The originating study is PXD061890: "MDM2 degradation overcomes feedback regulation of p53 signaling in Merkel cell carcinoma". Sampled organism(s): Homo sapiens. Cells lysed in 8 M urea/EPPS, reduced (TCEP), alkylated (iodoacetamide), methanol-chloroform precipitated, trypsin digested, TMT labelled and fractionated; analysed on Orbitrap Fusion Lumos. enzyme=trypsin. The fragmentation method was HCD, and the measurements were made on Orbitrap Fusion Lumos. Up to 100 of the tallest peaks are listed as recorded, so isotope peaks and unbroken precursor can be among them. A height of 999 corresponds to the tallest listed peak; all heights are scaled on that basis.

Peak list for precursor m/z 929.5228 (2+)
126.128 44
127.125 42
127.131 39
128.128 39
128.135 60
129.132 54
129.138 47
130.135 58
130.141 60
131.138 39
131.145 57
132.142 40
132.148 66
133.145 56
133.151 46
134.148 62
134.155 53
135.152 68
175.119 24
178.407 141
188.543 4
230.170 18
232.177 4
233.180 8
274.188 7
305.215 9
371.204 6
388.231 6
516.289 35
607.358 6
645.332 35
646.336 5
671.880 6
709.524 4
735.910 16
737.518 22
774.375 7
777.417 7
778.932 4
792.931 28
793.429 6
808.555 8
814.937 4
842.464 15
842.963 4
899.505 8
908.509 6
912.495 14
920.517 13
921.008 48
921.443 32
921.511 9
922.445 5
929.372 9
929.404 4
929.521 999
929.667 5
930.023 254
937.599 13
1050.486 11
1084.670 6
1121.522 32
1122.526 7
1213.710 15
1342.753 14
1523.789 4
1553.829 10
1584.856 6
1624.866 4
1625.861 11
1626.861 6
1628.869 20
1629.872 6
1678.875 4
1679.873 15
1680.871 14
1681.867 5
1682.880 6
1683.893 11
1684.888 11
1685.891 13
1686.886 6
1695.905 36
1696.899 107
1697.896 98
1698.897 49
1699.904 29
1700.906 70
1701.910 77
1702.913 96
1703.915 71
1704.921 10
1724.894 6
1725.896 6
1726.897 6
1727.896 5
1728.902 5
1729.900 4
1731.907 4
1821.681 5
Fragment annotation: 126.128 [reporter ion], 127.125 [reporter ion], 127.131 [reporter ion], 128.128 [reporter ion], 128.135 [reporter ion], 129.132 [reporter ion], 129.138 [reporter ion], 130.135 [reporter ion], 130.141 [reporter ion], 131.138 [reporter ion], 131.145 [reporter ion], 132.142 [reporter ion], 132.148 [reporter ion], 133.145 [reporter ion], 133.151 [reporter ion], 134.148 [reporter ion], 134.155 [reporter ion], 135.152 [reporter ion], 175.119 [y(1)], 274.188 [y(2)], 305.215 [intact tag], 371.204 [y(3)-NH3], 388.231 [y(3)], 516.289 [y(4)], 607.358 [b(5)²⁺], 645.332 [y(5)], 646.336 [y(5) 13C], 671.880 [b(6)²⁺], 709.524 [a(1)], 735.910 [b(7)²⁺], 737.518 [b(1)], 774.375 [y(6)], 792.931 [b(8)²⁺], 793.429 [b(8)²⁺ 13C], 808.555 [b(2)], 842.464 [b(9)²⁺], 842.963 [b(9)²⁺ 13C], 920.517 [precursor-H2O²⁺], 921.008 [precursor-NH3²⁺], 921.443 [y(7)], 921.511 [precursor-NH3²⁺ 13C], 922.445 [y(7) 13C], 929.521 [precursor²⁺], 930.023 [precursor²⁺ 13C], 937.599 [b(3)], 1050.486 [y(8)], 1084.670 [b(4)], 1121.522 [y(9)], 1122.526 [y(9) 13C], 1213.710 [b(5)], 1342.753 [b(6)], 1584.856 [b(8)]
Best candidate: [+304.2071]-K[+304.2071]AEFEEQNVR
How sure: high, 99%
Modified residues: a TMTpro tag on the N-terminus and a TMTpro tag on K1
Formula: C69[13C]14H134N18[15N]4O25
Intensity explained: 71%
Cleavages seen: 9 of 9
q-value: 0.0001
Species: Homo sapiens
Neutral mass: 1857.031 Da
Order taken from the database: none